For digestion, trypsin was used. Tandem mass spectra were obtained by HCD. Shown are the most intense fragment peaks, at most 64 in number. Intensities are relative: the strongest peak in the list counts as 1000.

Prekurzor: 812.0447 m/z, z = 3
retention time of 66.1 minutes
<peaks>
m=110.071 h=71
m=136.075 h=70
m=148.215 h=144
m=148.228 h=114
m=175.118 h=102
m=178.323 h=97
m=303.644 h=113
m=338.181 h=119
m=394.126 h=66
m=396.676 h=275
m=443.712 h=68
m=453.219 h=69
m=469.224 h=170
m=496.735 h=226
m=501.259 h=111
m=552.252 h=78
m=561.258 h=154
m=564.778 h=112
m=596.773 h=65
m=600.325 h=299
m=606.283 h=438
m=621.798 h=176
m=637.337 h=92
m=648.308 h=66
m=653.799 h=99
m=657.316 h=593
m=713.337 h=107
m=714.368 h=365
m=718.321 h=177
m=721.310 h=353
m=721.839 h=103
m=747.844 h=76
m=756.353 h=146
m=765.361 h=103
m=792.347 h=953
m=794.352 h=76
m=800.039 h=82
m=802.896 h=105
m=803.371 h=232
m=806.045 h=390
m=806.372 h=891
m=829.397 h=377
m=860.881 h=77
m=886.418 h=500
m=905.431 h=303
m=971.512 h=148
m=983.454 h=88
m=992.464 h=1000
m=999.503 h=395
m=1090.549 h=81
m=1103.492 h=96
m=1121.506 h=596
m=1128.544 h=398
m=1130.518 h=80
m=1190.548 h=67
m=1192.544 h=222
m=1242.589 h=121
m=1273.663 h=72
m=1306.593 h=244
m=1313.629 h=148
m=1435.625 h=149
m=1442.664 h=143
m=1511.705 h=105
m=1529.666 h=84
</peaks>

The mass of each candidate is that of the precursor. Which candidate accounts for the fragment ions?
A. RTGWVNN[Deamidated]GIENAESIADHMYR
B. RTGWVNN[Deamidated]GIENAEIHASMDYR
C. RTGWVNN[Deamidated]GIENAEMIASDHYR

The answer is A, RTGWVNN[Deamidated]GIENAESIADHMYR. Matched b and y ion counts: 40 for A, 30 for B and 30 for C.

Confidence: 99%
Fragment assignments:
  110.071 Imm-H
  136.075 Imm-Y
  175.118 y1+
  303.644 y4++
  338.181 y2+
  396.676 y6++
  443.712 b8++
  453.219 y7++
  469.224 y3+
  496.735 y8++
  501.259 b4+
  552.252 y9-H2O++
  561.258 y9++
  564.778 b10++
  596.773 y10++
  600.325 b5+
  606.283 y4+
  621.798 b11++
  648.308 b12-H2O++
  653.799 y11++
  657.316 b12++
  714.368 b6+
  718.321 y12++
  721.310 y5+
  721.839 b13++
  756.353 b14-H2O++
  765.361 b14++
  792.347 y6+
  803.371 y14++
  806.045 precursor-H2O+++
  806.372 precursor-NH3+++
  829.397 b7+
  860.881 y15++
  886.418 b8+
  905.431 y7+
  971.512 a9+
  983.454 b18++
  992.464 y8+
  999.503 b9+
  1103.492 y9-H2O+
  1121.506 y9+
  1128.544 b10+
  1130.518 b20++
  1192.544 y10+
  1242.589 b11+
  1306.593 y11+
  1313.629 b12+
  1435.625 y12+
  1442.664 b13+
  1511.705 b14-H2O+